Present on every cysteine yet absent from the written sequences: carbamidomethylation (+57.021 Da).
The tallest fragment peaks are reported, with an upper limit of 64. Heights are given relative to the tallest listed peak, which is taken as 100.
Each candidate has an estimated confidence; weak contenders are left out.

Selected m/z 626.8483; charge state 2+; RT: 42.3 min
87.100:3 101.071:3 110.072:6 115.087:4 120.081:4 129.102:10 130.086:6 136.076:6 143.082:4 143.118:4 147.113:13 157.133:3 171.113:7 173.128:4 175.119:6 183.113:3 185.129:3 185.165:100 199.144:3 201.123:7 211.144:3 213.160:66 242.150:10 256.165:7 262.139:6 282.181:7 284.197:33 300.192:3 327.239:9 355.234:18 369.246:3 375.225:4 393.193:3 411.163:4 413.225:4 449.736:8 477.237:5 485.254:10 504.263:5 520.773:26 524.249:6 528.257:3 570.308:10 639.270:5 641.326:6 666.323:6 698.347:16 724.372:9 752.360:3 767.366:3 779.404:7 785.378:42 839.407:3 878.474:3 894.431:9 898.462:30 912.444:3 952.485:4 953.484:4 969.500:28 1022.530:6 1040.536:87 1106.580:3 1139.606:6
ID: IVAALSGHELDK, probability 99%
Modified residues: none
Share of listed intensity explained: 85%
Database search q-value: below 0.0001
Protein match: Succinyl-diaminopimelate desuccinylase (dapE, A0A3G8M0W3)
Precursor neutral mass: 1251.682 Da
Order not fixed by the main ion series: none
Peak identities: y1 +K (147.113), y2 +D (262.139), y3 +L (375.225), y4 +E (504.263), y5 +H (641.326), y6 +G (698.347), y7 +S (785.378), y7++ (393.193), y8 +L (898.462), y8++ (449.736), y9 +A (969.500), y9++ (485.254), y10 +A (1040.536), y10++ (520.773), y11 +V (1139.606), y11++ (570.308), b2 +IV (213.160), b3 +A (284.197), b4 +A (355.234), b9 (878.474), b11 +LD (1106.580), y1-H2O (129.102), y1-NH3 (130.086), y7-H2O (767.366), y10-H2O (1022.530), a2 (185.165), a4 (327.239), internal-AA-CO (115.087), internal-AA (143.082), internal-VA-CO (143.118), internal-AL-CO (157.133), internal-VA (171.113), internal-LS-CO (173.128), internal-LS-H2O (183.113), internal-AL (185.129), internal-LS (201.123), internal-VAA (242.150), internal-AAL (256.165), internal-SGHE (411.163), imm H (110.072)

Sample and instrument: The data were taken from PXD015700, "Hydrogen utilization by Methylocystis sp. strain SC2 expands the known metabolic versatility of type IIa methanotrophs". The sample was obtained from Methylocystis hydrogenophila. The sample: strain: SC2; material: cells. The digestion used trypsin. Measurements were performed with Q Exactive as the instrument.